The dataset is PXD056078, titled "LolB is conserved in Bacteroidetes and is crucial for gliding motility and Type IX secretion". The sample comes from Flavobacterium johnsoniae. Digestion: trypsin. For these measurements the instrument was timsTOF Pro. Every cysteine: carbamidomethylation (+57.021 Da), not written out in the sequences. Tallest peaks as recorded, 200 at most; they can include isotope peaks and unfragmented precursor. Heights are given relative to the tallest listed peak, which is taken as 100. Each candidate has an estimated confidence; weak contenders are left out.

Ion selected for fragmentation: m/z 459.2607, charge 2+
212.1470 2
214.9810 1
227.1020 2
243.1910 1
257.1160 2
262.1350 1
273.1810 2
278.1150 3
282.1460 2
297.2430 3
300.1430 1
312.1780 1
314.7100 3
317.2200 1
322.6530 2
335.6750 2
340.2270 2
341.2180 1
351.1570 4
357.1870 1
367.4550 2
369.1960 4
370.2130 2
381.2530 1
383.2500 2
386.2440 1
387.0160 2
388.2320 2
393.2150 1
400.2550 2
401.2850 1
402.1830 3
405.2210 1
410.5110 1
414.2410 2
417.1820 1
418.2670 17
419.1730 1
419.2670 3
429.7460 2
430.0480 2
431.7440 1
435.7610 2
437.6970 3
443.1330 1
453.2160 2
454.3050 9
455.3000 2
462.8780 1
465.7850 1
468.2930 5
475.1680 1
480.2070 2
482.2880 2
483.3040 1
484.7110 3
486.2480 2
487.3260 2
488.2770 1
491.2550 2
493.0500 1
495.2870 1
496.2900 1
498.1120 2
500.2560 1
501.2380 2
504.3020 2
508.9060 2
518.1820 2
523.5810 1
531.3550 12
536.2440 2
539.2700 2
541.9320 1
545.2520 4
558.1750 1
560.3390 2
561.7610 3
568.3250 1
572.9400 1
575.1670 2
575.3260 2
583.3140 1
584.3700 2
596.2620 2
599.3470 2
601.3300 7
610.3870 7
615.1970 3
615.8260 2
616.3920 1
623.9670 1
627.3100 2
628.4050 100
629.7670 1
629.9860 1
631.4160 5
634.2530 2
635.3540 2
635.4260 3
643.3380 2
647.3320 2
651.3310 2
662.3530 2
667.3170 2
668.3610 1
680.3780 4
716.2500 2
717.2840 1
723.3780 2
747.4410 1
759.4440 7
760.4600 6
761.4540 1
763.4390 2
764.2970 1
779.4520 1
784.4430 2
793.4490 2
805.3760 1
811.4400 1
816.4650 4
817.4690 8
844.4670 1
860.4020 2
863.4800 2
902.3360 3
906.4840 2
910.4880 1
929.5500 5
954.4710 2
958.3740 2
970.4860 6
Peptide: TGMPITGIK - confident
Elemental formula: C40H72N10O12S; Calculated mass: 916.5052 Da; Precursor error: +1.8 ppm; Source protein: FAD:protein FMN transferase (SAMN05444388_1258, A0A1M5W805); Residues the ladder does not order: G7-K9
Matched peaks:
- y6++, 314.7100
- y3, 317.2200
- y4-H2O, 400.2550
- y4, 418.2670
- y4 isotope, 419.2670
- b5, 500.2560
- y5, 531.3550
- y6-H2O, 610.3870
- y6, 628.4050
- y7, 759.4440
- y8, 816.4650